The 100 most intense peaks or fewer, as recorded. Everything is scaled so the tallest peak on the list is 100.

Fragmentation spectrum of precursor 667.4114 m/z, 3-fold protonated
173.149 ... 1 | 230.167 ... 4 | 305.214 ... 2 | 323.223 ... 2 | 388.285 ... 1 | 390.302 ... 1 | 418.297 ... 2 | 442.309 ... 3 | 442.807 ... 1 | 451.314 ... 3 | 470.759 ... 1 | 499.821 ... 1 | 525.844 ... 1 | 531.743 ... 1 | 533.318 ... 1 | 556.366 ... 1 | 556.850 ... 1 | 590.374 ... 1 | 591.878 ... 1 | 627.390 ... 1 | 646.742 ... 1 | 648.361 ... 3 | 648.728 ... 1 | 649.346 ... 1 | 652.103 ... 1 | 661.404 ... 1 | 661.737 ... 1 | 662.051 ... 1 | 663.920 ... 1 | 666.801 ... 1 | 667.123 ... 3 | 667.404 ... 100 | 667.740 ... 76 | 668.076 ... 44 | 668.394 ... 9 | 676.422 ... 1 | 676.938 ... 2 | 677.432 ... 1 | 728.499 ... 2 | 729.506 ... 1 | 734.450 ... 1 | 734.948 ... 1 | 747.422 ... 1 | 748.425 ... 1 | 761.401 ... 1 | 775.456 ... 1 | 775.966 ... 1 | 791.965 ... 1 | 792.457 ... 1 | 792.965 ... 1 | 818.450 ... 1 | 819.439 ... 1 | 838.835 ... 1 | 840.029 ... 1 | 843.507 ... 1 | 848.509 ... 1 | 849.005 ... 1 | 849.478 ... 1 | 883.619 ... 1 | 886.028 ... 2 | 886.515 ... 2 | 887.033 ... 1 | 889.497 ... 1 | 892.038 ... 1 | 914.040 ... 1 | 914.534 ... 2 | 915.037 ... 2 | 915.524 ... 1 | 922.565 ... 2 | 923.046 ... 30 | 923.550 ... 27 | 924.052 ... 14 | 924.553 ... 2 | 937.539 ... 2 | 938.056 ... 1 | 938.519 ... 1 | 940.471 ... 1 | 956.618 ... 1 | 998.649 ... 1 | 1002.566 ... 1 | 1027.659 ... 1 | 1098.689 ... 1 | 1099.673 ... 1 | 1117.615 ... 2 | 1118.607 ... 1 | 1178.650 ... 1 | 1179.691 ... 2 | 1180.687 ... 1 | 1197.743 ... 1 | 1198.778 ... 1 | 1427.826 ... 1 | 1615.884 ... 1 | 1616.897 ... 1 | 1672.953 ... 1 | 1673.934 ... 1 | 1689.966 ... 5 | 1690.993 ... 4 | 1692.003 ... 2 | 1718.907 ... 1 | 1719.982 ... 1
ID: [TMTpro]-IDDVAALDK[TMTpro]K[TMTpro]
Certainty: good
Alternative assignments: n/a
Modified residues: a TMTpro tag on the N-terminus, a TMTpro tag on K9 and a TMTpro tag on K10
Chemical formula: C71[13C]21H157N15[15N]6O26
Precursor mass error: -0.6 ppm
Share of listed intensity explained: 62%
Backbone bonds with an ion: 9 of 9
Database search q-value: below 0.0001
Taxon: Homo sapiens
Neutral mass: 1999.212 Da
Peak identities: {"451.314": "y1", "883.619": "y2", "442.309": "y2++", "998.649": "y3", "499.821": "y3++", "556.366": "y4++", "591.878": "y5++", "676.938": "y7++", "734.450": "y8++", "791.965": "y9++", "418.297": "b1", "533.318": "b2", "648.361": "b3", "747.422": "b4", "818.450": "b5", "889.497": "b6", "1002.566": "b7", "1117.615": "b8", "775.456": "b9++", "390.302": "a1", "661.404": "precursor-H2O+++", "667.404": "precursor+++", "305.214": "tag ion", "442.807": "y2++ isotope", "661.737": "precursor-H2O+++ isotope", "667.740": "precursor+++ isotope", "668.076": "precursor+++ 2nd isotope", "734.948": "y8++ isotope", "748.425": "b4 isotope"}

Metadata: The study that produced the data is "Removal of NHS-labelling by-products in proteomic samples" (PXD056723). Organisms in this study: Homo sapiens and Bos taurus. Experimental condition: strain: Expi293; material: cell line tryptic peptides; treatment: Tris quench. Proteins were digested with trypsin. Fragmentation: HCD; instrument: Orbitrap Ascend.